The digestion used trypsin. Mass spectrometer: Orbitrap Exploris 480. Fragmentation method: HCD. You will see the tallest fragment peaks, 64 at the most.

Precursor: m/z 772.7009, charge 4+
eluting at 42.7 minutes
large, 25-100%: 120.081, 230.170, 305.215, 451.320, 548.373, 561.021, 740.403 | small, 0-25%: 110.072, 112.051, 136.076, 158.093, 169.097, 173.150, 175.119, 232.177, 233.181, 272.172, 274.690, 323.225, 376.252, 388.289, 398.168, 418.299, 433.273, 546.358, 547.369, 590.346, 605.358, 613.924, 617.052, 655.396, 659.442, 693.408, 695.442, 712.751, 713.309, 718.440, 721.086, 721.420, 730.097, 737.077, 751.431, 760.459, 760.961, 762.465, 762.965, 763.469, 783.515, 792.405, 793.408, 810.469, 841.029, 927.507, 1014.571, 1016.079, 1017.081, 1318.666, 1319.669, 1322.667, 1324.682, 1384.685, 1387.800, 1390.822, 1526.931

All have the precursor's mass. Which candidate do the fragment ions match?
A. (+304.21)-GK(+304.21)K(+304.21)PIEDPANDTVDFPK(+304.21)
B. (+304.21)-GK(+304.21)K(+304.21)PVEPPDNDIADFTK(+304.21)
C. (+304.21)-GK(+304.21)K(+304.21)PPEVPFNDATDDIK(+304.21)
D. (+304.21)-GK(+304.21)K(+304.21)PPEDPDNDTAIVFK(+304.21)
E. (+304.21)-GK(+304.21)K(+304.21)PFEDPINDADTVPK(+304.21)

Choice A, (+304.21)-GK(+304.21)K(+304.21)PIEDPANDTVDFPK(+304.21). Matched b and y ions by option: 11 for A, 2 for B, 2 for C, 2 for D and 4 for E.

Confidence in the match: near certain, 99%
Labelled peaks: y2 548.373; y1 451.320; imm(F) 120.081; b7+++ 561.021; whole tag 305.215; y2++ 274.690; y4 810.469; y3 695.442; b7++ 841.029; b11+++ 693.408; b9+++ 617.052; DPAN internal 398.168; b3++ 613.924; PA internal 169.097; b6++ 783.515